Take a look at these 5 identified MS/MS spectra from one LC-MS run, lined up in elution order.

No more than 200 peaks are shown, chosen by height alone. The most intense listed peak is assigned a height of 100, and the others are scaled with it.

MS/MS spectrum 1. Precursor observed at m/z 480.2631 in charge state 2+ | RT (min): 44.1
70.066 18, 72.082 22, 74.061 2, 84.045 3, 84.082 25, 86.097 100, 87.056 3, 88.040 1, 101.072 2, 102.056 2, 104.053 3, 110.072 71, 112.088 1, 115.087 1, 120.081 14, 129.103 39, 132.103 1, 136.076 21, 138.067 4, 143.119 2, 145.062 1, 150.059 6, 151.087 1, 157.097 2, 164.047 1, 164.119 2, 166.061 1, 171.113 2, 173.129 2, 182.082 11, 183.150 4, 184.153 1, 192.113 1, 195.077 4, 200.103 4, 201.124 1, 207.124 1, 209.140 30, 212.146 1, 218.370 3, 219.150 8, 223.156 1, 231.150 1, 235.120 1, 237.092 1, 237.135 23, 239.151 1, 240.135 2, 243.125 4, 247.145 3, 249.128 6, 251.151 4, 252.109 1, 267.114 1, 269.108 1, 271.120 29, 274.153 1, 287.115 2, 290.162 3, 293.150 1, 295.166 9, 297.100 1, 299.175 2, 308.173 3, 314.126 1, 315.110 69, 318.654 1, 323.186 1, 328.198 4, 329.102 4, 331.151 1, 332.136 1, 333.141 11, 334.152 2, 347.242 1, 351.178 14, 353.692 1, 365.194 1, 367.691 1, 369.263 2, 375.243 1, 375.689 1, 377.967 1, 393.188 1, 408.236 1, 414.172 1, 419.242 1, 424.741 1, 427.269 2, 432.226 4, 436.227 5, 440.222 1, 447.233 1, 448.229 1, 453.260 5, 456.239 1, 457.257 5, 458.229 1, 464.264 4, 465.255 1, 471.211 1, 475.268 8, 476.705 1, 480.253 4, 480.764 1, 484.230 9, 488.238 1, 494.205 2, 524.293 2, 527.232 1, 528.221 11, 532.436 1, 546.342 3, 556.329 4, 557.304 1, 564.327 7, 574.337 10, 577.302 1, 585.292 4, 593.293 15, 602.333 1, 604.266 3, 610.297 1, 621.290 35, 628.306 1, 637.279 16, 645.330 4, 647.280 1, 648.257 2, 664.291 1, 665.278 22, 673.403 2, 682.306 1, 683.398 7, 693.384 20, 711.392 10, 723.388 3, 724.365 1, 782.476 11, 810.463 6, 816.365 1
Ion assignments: 150.059 y1; 249.128 y2; 524.293 y4; 723.388 y6; 237.135 b2; 308.173 b3; 436.227 b4; 564.327 b5; 711.392 b6; 810.463 b7; 290.162 b3-H2O; 274.153 b5-NH3^2+; 693.384 b6-H2O; 209.140 a2; 408.236 a4; 683.398 a6; 299.175 int(VAQ); 328.198 int(AQK); 375.243 int(KFV); 427.269 int(VAQK); 475.268 int(AQKF); 72.082 immonium V; 84.045 immonium Q-NH3; 84.082 immonium K-NH3; 101.072 immonium Q; 104.053 immonium M; 110.072 immonium H; 120.081 immonium F
Match: HVAQKFVM, 99%
Calculated monoisotopic mass: 958.5059 Da
Bond coverage: 6 of 7
Protein's organism: Homo sapiens
Stretches of unproven order: H1-V2

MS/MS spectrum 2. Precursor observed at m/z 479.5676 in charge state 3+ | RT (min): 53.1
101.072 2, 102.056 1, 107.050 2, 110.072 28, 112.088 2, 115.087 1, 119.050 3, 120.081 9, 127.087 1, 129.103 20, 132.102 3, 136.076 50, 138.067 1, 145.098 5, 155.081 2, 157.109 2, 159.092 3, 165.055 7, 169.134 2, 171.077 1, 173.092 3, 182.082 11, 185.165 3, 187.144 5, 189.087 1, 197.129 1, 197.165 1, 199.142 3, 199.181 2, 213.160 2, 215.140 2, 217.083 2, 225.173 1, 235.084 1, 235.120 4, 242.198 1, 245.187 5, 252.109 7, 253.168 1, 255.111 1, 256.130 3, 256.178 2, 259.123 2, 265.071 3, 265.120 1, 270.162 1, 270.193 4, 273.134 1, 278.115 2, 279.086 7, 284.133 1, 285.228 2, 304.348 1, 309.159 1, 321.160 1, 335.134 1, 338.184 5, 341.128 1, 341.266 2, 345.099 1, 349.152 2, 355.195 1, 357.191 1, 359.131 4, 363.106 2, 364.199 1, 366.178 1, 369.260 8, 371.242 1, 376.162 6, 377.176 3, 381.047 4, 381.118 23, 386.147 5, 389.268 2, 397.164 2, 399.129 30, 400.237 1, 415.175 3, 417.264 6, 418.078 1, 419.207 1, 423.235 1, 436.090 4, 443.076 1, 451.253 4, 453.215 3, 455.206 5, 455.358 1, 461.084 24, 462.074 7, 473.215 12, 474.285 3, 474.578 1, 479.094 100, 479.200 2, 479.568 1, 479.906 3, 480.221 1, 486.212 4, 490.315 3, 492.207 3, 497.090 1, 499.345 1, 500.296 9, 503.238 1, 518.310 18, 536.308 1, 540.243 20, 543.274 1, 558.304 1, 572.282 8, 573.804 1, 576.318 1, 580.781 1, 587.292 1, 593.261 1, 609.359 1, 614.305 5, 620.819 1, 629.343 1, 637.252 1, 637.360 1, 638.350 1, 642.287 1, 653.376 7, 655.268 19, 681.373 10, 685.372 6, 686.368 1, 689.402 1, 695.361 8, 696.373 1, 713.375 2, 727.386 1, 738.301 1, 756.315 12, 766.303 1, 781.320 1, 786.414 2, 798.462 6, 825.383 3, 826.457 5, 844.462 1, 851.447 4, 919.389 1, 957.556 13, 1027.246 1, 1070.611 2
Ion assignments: 182.082 y1; 338.184 y2; 453.215 y3; 540.243 y4; 655.268 y5; 756.315 y6; 919.389 y7; 270.193 b2; 417.264 b3; 518.310 b4; 681.373 b5; 321.160 y2-NH3; 637.252 y5-H2O; 738.301 y6-H2O; 253.168 b2-NH3; 127.087 b2-NH3^2+; 400.237 b3-NH3; 500.296 b4-H2O; 242.198 a2; 389.268 a3; 490.315 a4; 653.376 a5; 479.568 p^3+; 112.088 immonium R-NH3; 120.081 immonium F; 136.076 immonium Y
Match: RIFTYTDSDRY, 99%
Calculated monoisotopic mass: 1435.6732 Da
Bond coverage: 9 of 10
Protein's organism: Homo sapiens
Stretches of unproven order: R1-I2

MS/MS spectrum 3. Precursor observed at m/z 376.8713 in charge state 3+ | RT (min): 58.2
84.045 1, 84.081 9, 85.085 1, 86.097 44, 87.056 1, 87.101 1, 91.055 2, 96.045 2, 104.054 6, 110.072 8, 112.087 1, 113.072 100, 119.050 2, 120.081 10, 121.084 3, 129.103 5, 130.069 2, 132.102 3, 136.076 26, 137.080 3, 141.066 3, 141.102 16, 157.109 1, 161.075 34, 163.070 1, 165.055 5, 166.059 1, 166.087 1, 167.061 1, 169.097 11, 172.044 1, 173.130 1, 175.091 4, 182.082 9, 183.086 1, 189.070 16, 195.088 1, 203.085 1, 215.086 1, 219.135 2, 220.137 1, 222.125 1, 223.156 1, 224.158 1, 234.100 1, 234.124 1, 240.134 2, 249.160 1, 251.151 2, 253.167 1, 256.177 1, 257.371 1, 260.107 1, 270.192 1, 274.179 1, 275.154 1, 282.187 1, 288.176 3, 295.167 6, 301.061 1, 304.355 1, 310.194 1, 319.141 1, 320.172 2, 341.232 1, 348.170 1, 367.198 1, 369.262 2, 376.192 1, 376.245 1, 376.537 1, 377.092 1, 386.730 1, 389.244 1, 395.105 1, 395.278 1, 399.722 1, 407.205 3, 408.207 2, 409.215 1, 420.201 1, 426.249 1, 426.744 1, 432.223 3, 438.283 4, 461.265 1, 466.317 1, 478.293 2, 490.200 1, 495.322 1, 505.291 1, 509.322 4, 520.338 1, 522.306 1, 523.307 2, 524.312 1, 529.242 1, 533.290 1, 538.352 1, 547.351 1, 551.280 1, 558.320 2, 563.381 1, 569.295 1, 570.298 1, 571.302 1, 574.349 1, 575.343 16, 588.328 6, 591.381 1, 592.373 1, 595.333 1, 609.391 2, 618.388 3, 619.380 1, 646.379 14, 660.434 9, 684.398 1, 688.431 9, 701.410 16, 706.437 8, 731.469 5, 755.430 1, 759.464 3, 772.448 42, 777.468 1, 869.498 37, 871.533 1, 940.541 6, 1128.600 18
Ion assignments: 182.082 y1; 295.167 y2; 432.223 y3; 588.328 y4; 701.410 y5; 772.448 y6; 386.730 y6^2+; 869.498 y7; 940.541 y8; 189.070 b2; 260.107 b3; 571.302 y4-NH3; 755.430 y6-NH3; 426.744 y7-NH3^2+; 161.075 a2; 1128.600 p; 141.102 int(AP-CO); 169.097 int(AP); 175.091 int(MA-CO); 203.085 int(MA); 223.156 int(HL-CO); 240.134 int(APA); 251.151 int(HL); 270.192 int(LR); 341.232 int(ALR); 438.283 int(PALR); 478.293 int(ALRH); 520.338 int(LRHL); 575.343 int(PALRH); 688.431 int(PALRHL); 86.097 immonium L/I; 104.054 immonium M; 110.072 immonium H; 112.087 immonium R-NH3; 136.076 immonium Y; 87.101 immonium L/I isotope; 137.080 immonium Y isotope; 183.086 y1 isotope; 224.158 int(HL-CO) isotope
Match: GMAPALRHLY, 99%
Calculated monoisotopic mass: 1127.5910 Da
Bond coverage: 8 of 9
Protein's organism: Homo sapiens
Stretches of unproven order: G1-M2

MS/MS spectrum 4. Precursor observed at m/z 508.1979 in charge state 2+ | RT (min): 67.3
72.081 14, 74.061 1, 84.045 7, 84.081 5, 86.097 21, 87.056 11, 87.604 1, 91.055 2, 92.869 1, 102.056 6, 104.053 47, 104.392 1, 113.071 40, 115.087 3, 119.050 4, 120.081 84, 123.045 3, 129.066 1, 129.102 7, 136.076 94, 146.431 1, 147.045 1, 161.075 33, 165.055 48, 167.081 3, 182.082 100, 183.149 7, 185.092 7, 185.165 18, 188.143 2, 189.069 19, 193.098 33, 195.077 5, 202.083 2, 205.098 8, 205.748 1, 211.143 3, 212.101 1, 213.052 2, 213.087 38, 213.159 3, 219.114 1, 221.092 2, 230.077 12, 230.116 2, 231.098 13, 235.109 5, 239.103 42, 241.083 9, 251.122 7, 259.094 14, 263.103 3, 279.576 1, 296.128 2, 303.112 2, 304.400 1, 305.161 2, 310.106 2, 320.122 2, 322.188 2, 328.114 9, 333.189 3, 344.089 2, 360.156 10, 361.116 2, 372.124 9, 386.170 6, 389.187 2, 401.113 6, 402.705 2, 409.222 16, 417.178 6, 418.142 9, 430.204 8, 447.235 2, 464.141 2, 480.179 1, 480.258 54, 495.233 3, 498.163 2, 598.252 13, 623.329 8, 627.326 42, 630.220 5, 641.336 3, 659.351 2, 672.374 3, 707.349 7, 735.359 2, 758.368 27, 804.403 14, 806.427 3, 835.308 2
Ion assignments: 182.082 y1; 239.103 y2; 386.170 y3; 598.252 y5; 189.069 b2; 303.112 b3; 418.142 b4; 630.220 b6; 221.092 y2-H2O; 401.113 b4-NH3; 498.163 b5-NH3; 161.075 a2; 185.092 int(DP-CO); 202.083 int(ND-CO); 205.098 int(FG); 213.087 int(DP); 230.077 int(ND); 235.109 int(DF-CO); 263.103 int(DF); 320.122 int(DFG); 328.114 int(DPD); 360.156 int(PDF); 361.116 int(MND); 417.178 int(PDFG); 87.056 immonium N; 104.053 immonium M; 120.081 immonium F; 136.076 immonium Y
Match: GMNDPDFGY, 99%
Calculated monoisotopic mass: 1014.3753 Da
Bond coverage: 6 of 8
Protein's organism: Homo sapiens
Stretches of unproven order: G1-M2, P5-D6

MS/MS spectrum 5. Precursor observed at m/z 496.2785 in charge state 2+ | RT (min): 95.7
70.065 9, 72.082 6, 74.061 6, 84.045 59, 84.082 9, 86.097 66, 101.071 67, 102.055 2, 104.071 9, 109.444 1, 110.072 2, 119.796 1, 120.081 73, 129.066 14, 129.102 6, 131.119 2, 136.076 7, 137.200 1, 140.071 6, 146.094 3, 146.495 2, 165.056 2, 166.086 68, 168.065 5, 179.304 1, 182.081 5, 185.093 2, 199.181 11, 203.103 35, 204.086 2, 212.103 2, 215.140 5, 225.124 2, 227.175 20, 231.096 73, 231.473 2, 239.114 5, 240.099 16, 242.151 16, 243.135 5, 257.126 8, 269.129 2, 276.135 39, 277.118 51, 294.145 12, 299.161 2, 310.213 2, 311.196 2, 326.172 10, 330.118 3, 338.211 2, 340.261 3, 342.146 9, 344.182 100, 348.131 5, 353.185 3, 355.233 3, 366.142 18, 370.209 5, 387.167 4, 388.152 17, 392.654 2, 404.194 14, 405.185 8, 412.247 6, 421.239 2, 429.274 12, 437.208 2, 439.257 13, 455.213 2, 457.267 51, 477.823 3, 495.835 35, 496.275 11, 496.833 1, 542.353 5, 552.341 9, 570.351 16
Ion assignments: 166.086 y1; 294.145 y2; 231.096 b2; 344.182 b3; 457.267 b4; 570.351 b5; 276.135 y2-H2O; 277.118 y2-NH3; 404.194 y3-H2O; 326.172 b3-H2O; 439.257 b4-H2O; 552.341 b5-H2O; 74.061 a1; 203.103 a2; 429.274 a4; 542.353 a5; 496.275 p^2+; 199.181 int(LL-CO); 215.140 int(EL-CO); 225.124 int(EL-H2O); 227.175 int(LL); 242.151 int(LQ); 243.135 int(EL); 257.126 int(QQ); 340.261 int(LLL); 355.233 int(LLQ); 370.209 int(LQQ); 84.045 immonium E-H2O; 86.097 immonium L/I; 101.071 immonium Q; 102.055 immonium E; 120.081 immonium F
Match: TELLLQQF, 99%
Calculated monoisotopic mass: 990.5386 Da
Bond coverage: 6 of 7
Protein's organism: Homo sapiens
Stretches of unproven order: T1-E2

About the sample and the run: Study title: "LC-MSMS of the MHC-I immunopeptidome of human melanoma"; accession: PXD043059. Sampled organism(s): Homo sapiens. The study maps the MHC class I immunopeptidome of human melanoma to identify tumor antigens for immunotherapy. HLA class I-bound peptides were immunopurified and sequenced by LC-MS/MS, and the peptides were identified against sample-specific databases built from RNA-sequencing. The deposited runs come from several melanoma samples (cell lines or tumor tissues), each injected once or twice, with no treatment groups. Conditions of this sample: extract: MHC class I immunoprecipitated peptides. Protease digestion: not performed. Mass spectrometer used: orbitrap.